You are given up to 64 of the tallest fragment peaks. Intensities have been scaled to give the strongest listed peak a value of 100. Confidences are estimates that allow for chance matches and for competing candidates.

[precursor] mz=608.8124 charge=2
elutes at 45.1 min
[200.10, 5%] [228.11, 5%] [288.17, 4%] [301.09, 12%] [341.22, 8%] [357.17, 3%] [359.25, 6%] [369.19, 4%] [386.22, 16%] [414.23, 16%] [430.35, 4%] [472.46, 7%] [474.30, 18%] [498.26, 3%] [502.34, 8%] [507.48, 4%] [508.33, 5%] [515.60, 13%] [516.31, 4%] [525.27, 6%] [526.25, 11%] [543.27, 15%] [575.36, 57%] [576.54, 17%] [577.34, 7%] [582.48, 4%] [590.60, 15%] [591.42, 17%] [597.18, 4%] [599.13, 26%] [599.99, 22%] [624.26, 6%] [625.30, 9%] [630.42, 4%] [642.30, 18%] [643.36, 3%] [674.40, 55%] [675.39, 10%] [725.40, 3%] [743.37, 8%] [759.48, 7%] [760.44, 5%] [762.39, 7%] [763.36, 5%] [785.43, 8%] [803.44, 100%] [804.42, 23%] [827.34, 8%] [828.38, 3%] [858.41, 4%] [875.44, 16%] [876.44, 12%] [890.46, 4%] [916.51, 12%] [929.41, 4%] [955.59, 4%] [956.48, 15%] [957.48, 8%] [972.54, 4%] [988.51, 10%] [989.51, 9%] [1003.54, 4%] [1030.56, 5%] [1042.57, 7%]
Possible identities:
  GENIEVTDALR [0.70]
  GENIEVTDAIR [0.30]
Peaks accounted for under the best match:
[200.10, 5%] [?] [228.11, 5%] [?] [288.17, 4%] [?] [301.09, 12%] [b3] [341.22, 8%] [y3-H2O] [357.17, 3%] [?] [359.25, 6%] [y3] [369.19, 4%] [?] [386.22, 16%] [a4] [414.23, 16%] [b4] [430.35, 4%] [?] [472.46, 7%] [?] [474.30, 18%] [y4] [498.26, 3%] [?] [502.34, 8%] [?] [507.48, 4%] [?] [508.33, 5%] [?] [515.60, 13%] [?] [516.31, 4%] [?] [525.27, 6%] [b5-H2O] [526.25, 11%] [b5-NH3] [543.27, 15%] [b5] [575.36, 57%] [y5] [576.54, 17%] [y5 M+1] [577.34, 7%] [?] [582.48, 4%] [?] [590.60, 15%] [?] [591.42, 17%] [?] [597.18, 4%] [?] [599.13, 26%] [?] [599.99, 22%] [?] [624.26, 6%] [b6-H2O] [625.30, 9%] [b6-NH3] [630.42, 4%] [?] [642.30, 18%] [b6] [643.36, 3%] [b6 M+1] [674.40, 55%] [y6] [675.39, 10%] [y6 M+1] [725.40, 3%] [b7-H2O] [743.37, 8%] [b7] [759.48, 7%] [?] [760.44, 5%] [?] [762.39, 7%] [?] [763.36, 5%] [?] [785.43, 8%] [y7-H2O] [803.44, 100%] [y7] [804.42, 23%] [y7 M+1] [827.34, 8%] [?] [828.38, 3%] [?] [858.41, 4%] [b8] [875.44, 16%] [?] [876.44, 12%] [?] [890.46, 4%] [?] [916.51, 12%] [y8] [929.41, 4%] [b9] [955.59, 4%] [?] [956.48, 15%] [?] [957.48, 8%] [?] [972.54, 4%] [?] [988.51, 10%] [?] [989.51, 9%] [?] [1003.54, 4%] [?] [1030.56, 5%] [y9] [1042.57, 7%] [b10]

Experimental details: Digested with trypsin. Recorded with CID fragmentation (instrument: LTQ Orbitrap Velos). Expect fragment mass errors of up to 0.5 m/z.